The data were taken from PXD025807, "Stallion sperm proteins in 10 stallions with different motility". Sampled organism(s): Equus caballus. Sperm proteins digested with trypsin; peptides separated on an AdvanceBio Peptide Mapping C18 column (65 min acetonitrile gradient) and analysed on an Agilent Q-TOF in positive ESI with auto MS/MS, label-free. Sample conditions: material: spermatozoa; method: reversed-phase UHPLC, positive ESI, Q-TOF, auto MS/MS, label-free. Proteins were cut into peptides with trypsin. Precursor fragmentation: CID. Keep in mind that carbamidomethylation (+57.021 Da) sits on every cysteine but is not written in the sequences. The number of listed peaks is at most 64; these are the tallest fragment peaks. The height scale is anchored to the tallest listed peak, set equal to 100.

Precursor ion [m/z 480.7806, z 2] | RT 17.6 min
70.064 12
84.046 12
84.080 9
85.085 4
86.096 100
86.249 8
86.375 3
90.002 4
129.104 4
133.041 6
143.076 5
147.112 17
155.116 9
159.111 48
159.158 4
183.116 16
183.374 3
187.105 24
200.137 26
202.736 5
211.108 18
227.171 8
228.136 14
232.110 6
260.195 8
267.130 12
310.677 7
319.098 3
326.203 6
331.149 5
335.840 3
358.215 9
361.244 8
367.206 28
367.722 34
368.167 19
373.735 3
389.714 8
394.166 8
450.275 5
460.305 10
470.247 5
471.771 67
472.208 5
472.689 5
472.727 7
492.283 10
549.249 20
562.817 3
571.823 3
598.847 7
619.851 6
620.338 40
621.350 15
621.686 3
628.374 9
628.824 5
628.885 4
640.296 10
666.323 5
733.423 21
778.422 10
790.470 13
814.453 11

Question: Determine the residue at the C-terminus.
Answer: Lysine, written K.

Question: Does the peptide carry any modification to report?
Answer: No, there is none to report.

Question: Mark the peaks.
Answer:
147.112	y1 +K
260.195	y2 +L
361.244	y3 +T
460.305	y4 +V
620.338	y5 +C
310.677	y5²⁺
733.423	y6 +I
228.136	b2 +QV
814.453	b7
358.215	y6-H2O²⁺
211.108	b2-NH3
200.137	a2
471.771	p-H2O²⁺
84.046	imm(Q-NH3)
84.080	imm(K-NH3)
86.096	imm(L/I)
133.041	imm(C(cam))

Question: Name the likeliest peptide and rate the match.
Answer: QVICVTLK
Reliability: confident

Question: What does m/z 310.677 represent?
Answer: m/z 310.677 is identified as y5²⁺, representing the last 5 residues (CVTLK), charge 2+.

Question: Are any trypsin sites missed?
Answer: No.

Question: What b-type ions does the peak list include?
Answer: b2 and b7.

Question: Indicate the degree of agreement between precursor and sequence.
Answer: With a calculated m/z of 480.7810, the error comes to -0.8 ppm.